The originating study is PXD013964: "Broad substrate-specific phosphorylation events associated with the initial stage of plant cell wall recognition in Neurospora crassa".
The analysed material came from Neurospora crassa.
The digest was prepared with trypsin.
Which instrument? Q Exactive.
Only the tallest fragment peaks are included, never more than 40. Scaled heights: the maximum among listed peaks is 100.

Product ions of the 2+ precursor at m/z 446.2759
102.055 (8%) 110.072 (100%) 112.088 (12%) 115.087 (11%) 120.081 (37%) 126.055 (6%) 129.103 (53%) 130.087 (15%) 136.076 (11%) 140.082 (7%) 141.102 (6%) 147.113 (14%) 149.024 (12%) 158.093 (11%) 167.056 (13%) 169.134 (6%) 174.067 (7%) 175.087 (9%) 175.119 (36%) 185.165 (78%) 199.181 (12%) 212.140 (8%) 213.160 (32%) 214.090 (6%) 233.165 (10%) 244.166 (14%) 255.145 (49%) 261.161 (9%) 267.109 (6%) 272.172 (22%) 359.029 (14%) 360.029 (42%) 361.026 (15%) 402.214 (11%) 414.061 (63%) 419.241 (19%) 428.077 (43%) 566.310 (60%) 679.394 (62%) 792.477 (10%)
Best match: VLIFFPR
Reliability: 99%
Modified residues: none
Elemental formula: C46H70N10O8
Calculated monoisotopic mass: 890.5378 Da
Precursor mass error: -0.6 ppm
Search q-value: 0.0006
Protein's organism: Neurospora crassa
Order taken from the database: none
Interpreted peaks:
185.165	a2
679.394	y5
566.310	y4
255.145	y2-NH3
120.081	imm F
175.119	y1
213.160	b2
272.172	y2
419.241	y3
112.088	imm R-NH3
402.214	y3-NH3
158.093	y1-NH3
233.165	internal IF-CO
792.477	y6
261.161	internal IF